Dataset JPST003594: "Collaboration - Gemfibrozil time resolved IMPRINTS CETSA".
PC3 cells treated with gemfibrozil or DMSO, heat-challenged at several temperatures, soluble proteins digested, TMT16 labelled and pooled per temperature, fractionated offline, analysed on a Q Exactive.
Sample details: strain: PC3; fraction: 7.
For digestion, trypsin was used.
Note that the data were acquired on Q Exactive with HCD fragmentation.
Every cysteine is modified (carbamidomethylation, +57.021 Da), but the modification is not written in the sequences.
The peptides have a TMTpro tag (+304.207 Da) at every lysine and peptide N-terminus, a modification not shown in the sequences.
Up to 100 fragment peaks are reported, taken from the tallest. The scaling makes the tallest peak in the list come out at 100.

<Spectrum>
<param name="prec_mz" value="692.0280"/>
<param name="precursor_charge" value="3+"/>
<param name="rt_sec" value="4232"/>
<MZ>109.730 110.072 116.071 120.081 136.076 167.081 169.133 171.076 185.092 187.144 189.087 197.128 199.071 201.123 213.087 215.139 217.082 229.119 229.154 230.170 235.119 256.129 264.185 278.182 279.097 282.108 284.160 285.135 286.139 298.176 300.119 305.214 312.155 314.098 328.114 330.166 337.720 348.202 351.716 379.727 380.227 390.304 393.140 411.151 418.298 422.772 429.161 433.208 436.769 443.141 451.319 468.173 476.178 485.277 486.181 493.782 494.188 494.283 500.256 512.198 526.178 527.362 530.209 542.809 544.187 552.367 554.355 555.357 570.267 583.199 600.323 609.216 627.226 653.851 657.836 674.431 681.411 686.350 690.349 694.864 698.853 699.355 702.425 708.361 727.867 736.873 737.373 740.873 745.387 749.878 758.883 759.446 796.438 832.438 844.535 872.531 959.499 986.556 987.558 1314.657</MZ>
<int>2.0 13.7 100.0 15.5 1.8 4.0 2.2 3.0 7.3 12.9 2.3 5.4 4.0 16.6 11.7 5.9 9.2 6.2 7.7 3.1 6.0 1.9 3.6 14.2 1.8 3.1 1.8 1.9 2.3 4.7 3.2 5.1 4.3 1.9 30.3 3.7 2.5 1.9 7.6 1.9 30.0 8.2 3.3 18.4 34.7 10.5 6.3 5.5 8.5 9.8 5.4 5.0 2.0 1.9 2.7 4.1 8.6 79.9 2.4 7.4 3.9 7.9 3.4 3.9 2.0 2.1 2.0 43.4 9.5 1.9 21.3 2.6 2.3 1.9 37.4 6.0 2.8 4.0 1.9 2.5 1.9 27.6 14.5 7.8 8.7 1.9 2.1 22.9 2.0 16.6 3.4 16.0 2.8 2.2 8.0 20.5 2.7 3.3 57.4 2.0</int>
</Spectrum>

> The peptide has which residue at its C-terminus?
Proline, i.e. P.

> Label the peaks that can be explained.
* 116.071 = y1
* 494.283 = b6^2+
* 987.558 = b6
* 555.357 = b2
* 657.836 = b9^2+
* 418.298 = b1
* 328.114 = DPD internal
* 380.227 = b4^2+
* 699.355 = b10-H2O^2+
* 600.323 = b8^2+
* 872.531 = b5
* 201.123 = ID-CO internal
* 749.878 = b11-H2O^2+
* 759.446 = b4
* 120.081 = immonium F
* 702.425 = b3
* 278.182 = b2^2+
* 110.072 = immonium H
* 187.144 = TI-CO internal
* 213.087 = DP internal
* 443.141 = DPDD internal
* 217.082 = DT internal
* 436.769 = b5^2+
* 390.304 = a1
* 844.535 = a5
* 527.362 = a2
* 708.361 = b10^2+
* 229.154 = y2
* 351.716 = b3^2+
* 185.092 = DP-CO internal
* 429.161 = PDDT internal
* 229.119 = ID internal
* 674.431 = a3
* 215.139 = TI internal
* 433.208 = FGID internal
* 197.128 = TI-H2O internal
* 305.214 = cleaved tag
* 312.155 = ITD-H2O internal
* 686.350 = prec-NH3^3+
* 199.071 = DT-H2O internal
* 542.809 = b7^2+
* 330.166 = ITD internal
* 530.209 = PDDTT internal
* 758.883 = b11^2+
* 286.139 = GID internal
* 189.087 = DT-CO internal
* 1314.657 = b9
* 285.135 = HF internal
* 485.277 = b6-H2O^2+

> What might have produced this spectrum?
LHFGIDPDDTTITDLP
Chance of being right: 0.99
Lower-ranked matches: none

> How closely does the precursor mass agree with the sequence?
m/z calculated: 692.0270. Resulting error: +1.5 ppm.

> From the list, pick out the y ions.
y1 and y2.

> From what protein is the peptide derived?
Isoaspartyl peptidase/L-asparaginase (ASRGL1, Q7L266), residues 293 to 308.